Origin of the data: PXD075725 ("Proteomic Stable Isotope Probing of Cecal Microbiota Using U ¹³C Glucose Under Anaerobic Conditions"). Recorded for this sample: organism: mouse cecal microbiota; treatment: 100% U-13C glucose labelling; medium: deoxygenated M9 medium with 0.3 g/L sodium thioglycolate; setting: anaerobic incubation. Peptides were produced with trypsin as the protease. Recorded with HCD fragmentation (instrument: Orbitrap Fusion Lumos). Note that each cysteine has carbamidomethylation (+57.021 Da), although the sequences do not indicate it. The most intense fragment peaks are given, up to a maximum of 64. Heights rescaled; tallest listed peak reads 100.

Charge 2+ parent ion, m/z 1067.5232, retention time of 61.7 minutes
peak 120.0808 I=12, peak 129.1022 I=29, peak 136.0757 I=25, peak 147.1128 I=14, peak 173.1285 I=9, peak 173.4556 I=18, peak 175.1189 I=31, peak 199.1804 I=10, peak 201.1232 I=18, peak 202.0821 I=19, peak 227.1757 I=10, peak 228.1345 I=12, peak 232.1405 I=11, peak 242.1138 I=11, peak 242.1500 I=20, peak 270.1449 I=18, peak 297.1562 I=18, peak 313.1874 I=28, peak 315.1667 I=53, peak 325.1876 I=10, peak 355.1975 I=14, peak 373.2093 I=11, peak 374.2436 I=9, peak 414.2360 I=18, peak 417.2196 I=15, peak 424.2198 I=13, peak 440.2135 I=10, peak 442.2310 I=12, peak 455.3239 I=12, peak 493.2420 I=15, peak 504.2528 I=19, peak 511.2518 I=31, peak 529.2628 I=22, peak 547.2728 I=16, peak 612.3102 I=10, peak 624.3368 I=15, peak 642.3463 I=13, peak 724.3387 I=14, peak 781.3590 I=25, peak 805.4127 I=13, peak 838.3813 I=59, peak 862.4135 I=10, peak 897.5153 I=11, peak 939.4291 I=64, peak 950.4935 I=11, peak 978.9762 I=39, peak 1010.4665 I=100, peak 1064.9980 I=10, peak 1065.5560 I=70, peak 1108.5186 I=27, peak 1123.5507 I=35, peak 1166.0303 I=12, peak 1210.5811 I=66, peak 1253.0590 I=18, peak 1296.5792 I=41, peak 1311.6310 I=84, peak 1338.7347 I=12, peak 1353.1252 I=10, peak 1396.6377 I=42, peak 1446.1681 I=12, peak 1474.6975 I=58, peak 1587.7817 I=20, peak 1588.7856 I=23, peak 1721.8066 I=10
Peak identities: 175.1189 = y1 +R | 232.1405 = y2 +G | 417.2196 = y4 +GQ | 504.2528 = y5 +S | 724.3387 = y7 +GY | 781.3590 = y8 +G | 838.3813 = y9 +G | 939.4291 = y10 +T | 1010.4665 = y11 +A | 1123.5507 = y12 +L | 1210.5811 = y13 +S | 1311.6310 = y14 +T | 1474.6975 = y15 +Y | 1587.7817 = y16 +L | 547.2728 = b6 | 270.1449 = b3-H2O | 529.2628 = b6-H2O | 642.3463 = b7-H2O | 805.4127 = b8-H2O | 173.1285 = internal-SL-CO | 201.1232 = internal-SL | 373.2093 = internal-LSTA | 136.0757 = Imm-Y | 1588.7856 = y16 13C
Suggested sequence: SSLSTALYTSLATGGGYSGQGR [firm]
Modified residues: none | Elemental formula: C90H144N26O34 | Calculated mass: 2133.0338 Da | Precursor error: -0.9 ppm | Intensity explained: 50% | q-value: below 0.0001 | Precursor neutral mass: 2133.032 Da